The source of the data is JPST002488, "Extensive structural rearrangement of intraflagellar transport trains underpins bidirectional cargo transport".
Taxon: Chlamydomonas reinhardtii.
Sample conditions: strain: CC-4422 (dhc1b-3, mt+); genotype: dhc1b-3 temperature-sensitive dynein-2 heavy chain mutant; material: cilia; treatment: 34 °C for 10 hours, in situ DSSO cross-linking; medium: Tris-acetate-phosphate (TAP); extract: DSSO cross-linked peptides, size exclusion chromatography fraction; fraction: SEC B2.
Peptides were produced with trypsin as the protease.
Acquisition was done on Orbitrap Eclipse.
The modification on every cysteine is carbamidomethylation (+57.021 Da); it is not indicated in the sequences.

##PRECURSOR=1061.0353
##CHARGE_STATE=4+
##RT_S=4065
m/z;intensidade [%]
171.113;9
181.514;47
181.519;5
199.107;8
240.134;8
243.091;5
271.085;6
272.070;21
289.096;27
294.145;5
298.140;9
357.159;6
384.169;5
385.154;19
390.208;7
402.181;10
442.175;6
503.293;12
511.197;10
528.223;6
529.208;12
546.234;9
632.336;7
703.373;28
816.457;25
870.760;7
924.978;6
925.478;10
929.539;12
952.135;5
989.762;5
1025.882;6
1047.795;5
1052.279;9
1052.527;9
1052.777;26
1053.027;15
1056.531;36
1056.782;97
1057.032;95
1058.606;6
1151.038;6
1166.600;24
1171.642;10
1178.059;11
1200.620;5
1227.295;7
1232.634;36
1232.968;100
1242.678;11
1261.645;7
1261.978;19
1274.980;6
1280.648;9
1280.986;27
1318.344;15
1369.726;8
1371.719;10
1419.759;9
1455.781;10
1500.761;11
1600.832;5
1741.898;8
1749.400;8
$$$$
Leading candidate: QCLGSPTPAEYEAVVAERDGLQKQLEEANQLIAELQSR (90%)
Theoretical neutral mass: 4240.1070 Da; Error: +1.2 ppm; Species: Chlamydomonas reinhardtii; Neutral mass: 4240.112 Da; Residues whose order the peaks leave open: Q1-C2, P6-T7, P8-E10, Y11-V14, V15-K23, Q24-L25, N29-Q30, Q36-R38
Peak identities: [(1232.968, "y33+++ 13C"), (1056.782, "precursor-NH3++++"), (1057.032, "precursor-NH3++++ 13C"), (1232.634, "y33+++"), (1056.531, "precursor-H2O++++"), (703.373, "y6"), (1280.986, "y35+++ 13C"), (289.096, "b2"), (816.457, "y7"), (1166.600, "y31+++"), (272.070, "b2-NH3"), (385.154, "b3-NH3"), (1261.978, "y34+++ 13C"), (1318.344, "y36+++"), (929.539, "y8"), (529.208, "b5-NH3"), (503.293, "y4"), (1178.059, "b22-NH3++"), (1242.678, "y11"), (1500.761, "y13"), (1371.719, "y12"), (402.181, "b3"), (1171.642, "y10"), (298.140, "int. PAE"), (171.113, "int. LG"), (1280.648, "y35+++"), (546.234, "b5"), (1749.400, "y31++"), (199.107, "int. PT"), (1741.898, "y15"), (1369.726, "y24++"), (1261.645, "y34+++"), (390.208, "y3"), (632.336, "y5"), (442.175, "b4-NH3"), (271.085, "b2-H2O"), (528.223, "b5-H2O"), (384.169, "b3-H2O"), (1600.832, "y28++")]